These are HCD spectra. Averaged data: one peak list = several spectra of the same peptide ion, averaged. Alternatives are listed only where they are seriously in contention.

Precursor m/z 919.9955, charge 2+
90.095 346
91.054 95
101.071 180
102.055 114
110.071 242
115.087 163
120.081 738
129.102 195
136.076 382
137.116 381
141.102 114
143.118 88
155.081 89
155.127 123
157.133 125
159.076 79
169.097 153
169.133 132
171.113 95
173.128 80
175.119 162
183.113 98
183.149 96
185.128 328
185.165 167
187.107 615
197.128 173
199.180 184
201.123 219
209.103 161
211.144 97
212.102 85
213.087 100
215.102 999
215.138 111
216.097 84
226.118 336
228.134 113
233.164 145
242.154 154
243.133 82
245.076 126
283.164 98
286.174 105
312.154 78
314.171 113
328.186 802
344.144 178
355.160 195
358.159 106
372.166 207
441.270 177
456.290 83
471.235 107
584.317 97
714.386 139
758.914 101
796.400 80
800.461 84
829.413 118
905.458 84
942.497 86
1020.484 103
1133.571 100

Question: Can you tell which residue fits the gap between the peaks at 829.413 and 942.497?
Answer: The spacing of 113.084 matches leucine or isoleucine (L/I), whose residue mass is 113.084.

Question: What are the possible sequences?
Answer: DVLIVEDIIDSGNTLSK[Label:13C(6)15N(2)] (confident, 99%)

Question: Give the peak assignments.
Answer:
m/z 155.127: y1
m/z 456.290: y4
m/z 714.386: y7
m/z 829.413: y8
m/z 942.497: y9
m/z 215.102: b2
m/z 328.186: b3
m/z 441.270: b4
m/z 137.116: y1-H2O
m/z 187.107: a2
m/z 344.144: internal VED
m/z 358.159: internal EDI
m/z 102.055: immonium E

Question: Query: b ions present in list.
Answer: b2, b3 and b4.

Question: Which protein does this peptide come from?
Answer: Hypoxanthine phosphoribosyltransferase (hpt, P0A9M2), residues 94 to 110.

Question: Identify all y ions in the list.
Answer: y1, y4, y7, y8 and y9.